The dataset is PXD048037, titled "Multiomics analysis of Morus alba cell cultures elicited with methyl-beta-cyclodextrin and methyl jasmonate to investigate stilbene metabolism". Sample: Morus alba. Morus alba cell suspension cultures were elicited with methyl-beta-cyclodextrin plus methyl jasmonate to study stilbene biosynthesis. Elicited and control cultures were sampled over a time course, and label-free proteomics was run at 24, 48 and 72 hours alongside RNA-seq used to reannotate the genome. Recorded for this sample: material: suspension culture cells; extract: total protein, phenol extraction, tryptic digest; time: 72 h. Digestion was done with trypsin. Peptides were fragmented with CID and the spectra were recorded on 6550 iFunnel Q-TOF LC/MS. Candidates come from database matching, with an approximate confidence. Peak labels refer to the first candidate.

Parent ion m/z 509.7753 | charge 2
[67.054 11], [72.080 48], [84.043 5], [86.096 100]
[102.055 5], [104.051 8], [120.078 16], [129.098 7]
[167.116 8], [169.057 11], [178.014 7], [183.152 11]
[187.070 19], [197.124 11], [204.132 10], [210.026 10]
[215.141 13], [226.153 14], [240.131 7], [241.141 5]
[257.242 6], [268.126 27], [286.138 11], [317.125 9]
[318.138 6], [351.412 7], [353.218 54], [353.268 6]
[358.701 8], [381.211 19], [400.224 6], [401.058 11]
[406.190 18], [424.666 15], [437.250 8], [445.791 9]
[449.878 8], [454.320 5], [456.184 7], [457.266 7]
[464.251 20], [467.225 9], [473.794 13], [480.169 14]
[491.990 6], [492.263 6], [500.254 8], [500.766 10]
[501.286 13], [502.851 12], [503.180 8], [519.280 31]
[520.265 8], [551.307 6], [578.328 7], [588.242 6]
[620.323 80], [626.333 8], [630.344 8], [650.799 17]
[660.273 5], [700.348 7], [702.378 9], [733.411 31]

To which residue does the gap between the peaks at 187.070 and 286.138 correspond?
The residue matching the gap of 99.068 is valine (V), residue mass 99.068.

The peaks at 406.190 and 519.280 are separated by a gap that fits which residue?
The spacing of 113.090 matches leucine or isoleucine (L/I), whose residue mass is 113.084.

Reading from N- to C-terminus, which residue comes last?
Lysine, written K.

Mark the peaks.
204.132  y2 +GK
406.190  y4 +SD
519.280  y5 +I
620.323  y6 +T
733.411  y7 +I
187.070  b2 +EG
286.138  b3 +V
358.701  y7-NH3++
268.126  b3-H2O
381.211  b4-H2O
102.055  a1
500.766  precursor-H2O++
72.080  immonium V
84.043  immonium E-H2O
86.096  immonium L/I

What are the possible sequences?
#1 EGVITISDGK, firm, 99%

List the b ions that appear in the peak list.
b2 and b3.

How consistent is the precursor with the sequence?
The theoretical m/z is 509.7744, which gives an error of +1.8 ppm.